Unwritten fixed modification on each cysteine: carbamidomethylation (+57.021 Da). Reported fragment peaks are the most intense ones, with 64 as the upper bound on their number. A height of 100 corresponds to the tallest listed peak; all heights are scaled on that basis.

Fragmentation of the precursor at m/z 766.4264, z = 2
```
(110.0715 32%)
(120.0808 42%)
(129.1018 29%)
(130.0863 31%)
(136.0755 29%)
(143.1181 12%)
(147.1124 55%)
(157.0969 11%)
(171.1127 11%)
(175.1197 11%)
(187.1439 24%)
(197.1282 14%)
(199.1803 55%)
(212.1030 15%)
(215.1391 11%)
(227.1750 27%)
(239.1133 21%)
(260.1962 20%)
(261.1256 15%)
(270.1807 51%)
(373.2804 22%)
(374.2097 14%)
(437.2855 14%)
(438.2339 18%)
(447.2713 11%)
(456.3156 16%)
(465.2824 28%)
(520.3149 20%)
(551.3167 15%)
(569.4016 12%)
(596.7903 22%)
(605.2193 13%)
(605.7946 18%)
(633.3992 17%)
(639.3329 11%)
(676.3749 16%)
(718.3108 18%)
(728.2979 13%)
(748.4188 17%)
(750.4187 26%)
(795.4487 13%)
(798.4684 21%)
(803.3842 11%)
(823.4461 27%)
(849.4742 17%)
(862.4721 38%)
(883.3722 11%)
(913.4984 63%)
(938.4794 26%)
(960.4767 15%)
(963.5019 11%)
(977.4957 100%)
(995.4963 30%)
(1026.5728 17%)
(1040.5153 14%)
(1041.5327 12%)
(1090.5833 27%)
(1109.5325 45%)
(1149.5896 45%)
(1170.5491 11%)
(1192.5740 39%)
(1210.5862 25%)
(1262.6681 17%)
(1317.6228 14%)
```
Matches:
* GVILGNEVAQLGFSK	near certain, 99%
Formula: C69H114N18O21 | Mass error: -1.5 ppm | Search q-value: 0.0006 | Measured neutral mass: 1530.838 Da | Cleavage: one end was not made by the enzyme | Residues whose order the peaks leave open: G1-V2, G5-E7, A9-Q10, G12-S14
Peak labels: y1 = 147.11 | y4 = 438.23 | y5 = 551.32 | y7 = 750.42 | y8 = 849.47 | y11 = 1149.59 | y12 = 1262.67 | b2 = 157.10 | b3 = 270.18 | y1-NH3 = 130.09 | a2 = 129.10 | imm(F) = 120.08

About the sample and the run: The peptides come from proteins digested with trypsin. Fragmentation by HCD.